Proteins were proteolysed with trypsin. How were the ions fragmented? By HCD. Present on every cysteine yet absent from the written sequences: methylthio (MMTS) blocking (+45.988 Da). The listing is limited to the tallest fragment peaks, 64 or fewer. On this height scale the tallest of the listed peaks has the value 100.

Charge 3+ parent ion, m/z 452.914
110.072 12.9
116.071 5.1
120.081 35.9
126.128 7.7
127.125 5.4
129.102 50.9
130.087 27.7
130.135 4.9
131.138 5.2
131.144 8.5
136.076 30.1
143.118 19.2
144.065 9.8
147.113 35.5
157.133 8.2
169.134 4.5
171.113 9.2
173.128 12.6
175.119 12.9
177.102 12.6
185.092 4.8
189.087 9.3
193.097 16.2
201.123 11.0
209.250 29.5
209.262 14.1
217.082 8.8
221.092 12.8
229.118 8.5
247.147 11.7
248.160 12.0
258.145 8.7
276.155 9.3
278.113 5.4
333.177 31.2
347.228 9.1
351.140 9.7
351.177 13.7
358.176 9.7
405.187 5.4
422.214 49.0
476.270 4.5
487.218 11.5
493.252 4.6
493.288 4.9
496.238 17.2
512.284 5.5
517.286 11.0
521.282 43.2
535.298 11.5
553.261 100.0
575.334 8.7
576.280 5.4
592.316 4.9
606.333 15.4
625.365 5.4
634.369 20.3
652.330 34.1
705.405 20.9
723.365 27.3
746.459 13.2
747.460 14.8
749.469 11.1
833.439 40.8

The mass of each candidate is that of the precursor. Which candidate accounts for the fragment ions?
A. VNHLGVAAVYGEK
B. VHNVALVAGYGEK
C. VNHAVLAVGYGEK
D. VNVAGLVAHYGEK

C, VNHAVLAVGYGEK. The b and y ion matches total 6 for A, 9 for B, 12 for C and 4 for D.

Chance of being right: 0.99
Fragment ions: y1+ +K at 147.113, y2+ +E at 276.155, y3+ +G at 333.177, y4+ +Y at 496.238, y5+ +G at 553.261, y6+ +V at 652.330, y7+ +A at 723.365, b3+ +VNH at 351.177, b4+ +A at 422.214, b5+ +V at 521.282, b6+ +L at 634.369, b7+ +A at 705.405, y1-H2O+ at 129.102, y1-NH3+ at 130.087, y2-H2O+ at 258.145, b4-NH3+ at 405.187, a5+ at 493.288, int. AV-CO at 143.118, int. AV at 171.113, int. GY-CO at 193.097, int. GY at 221.092, int. GYG at 278.113, imm H at 110.072, imm Y at 136.076